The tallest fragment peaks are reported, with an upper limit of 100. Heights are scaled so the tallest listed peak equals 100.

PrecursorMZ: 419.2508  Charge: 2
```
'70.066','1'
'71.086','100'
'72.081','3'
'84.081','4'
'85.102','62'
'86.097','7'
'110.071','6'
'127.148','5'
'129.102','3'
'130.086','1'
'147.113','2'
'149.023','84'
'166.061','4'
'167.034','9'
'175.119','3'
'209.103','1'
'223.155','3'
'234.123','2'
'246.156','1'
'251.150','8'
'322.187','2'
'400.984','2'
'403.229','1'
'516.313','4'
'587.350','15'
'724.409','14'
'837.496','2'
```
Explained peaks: 175.119 = y1+ +R; 403.229 = y3+ +VE; 516.313 = y4+ +I; 587.350 = y5+ +A; 724.409 = y6+ +H; 251.150 = b2+ +LH; 322.187 = b3+ +A; 223.155 = a2+; 837.496 = prec+; 72.081 = imm. V; 86.097 = imm. L/I; 110.071 = imm. H
Sequence: LHAIVER
P(correct): 0.99
Chemical formula: C37H64N12O10
Cleavages seen: 5 of 6
Order taken from the database: V5-E6

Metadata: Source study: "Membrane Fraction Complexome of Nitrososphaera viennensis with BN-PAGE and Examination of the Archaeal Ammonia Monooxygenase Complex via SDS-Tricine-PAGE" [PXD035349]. The origin of the sample is Nitrososphaera viennensis EN76. Experimental condition: strain: EN76; material: membrane fraction; medium: freshwater medium with ammonium chloride and pyruvate; setting: continuous bioreactor culture; extract: n-dodecyl-beta-D-maltoside solubilised membrane proteins, gel bands. The proteins underwent trypsin digestion. MS/MS acquired on Q Exactive HF. The software merged each recognised isotope cluster into one peak at charge 1.